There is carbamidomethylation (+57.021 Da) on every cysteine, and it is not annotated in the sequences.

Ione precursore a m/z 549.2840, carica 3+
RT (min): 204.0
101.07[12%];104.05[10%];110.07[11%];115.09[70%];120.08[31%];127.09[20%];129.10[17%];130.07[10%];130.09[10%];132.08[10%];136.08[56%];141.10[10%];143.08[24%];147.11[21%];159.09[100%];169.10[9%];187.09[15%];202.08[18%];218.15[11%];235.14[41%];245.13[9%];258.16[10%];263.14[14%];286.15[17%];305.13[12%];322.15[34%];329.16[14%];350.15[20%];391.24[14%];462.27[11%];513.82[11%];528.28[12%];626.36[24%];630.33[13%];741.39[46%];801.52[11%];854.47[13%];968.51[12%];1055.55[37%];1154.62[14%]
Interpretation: (carb)-VWYVSNIDGTHIAK
Match confidence: very high
Competing matches: none close
Mods: carbamylation on the N-terminus
Chemical formula: C75H112N20O22
Theoretical neutral mass: 1644.8260 Da
Matched intensity: 72%
From protein: Glucose-6-phosphate isomerase (GPI, P06744)
Residues: 181-194
Precursor neutral mass: 1644.830 Da
Order not fixed by the main ion series: G9-I12
Fragment annotation: 110.07 is imm. H, 115.09 is a1, 129.10 is y1-18, 130.09 is y1-17, 136.08 is imm. Y, 143.08 is b1, 147.11 is y1, 159.09 is imm. W, 202.08 is int(SN), 218.15 is y2, 235.14 is int(YV-28), 263.14 is int(YV), 322.15 is int(WY-28), 329.16 is b2, 350.15 is int(WY), 528.28 is y10(2+), 626.36 is y6, 741.39 is y7, 854.47 is y8, 968.51 is y9, 1055.55 is y10, 1154.62 is y11

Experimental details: The biological material was derived from Homo sapiens. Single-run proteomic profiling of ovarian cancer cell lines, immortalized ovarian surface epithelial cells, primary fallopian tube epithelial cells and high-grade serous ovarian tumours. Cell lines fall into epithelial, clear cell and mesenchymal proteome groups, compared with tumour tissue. Digested with trypsin. Peptides were fragmented with HCD.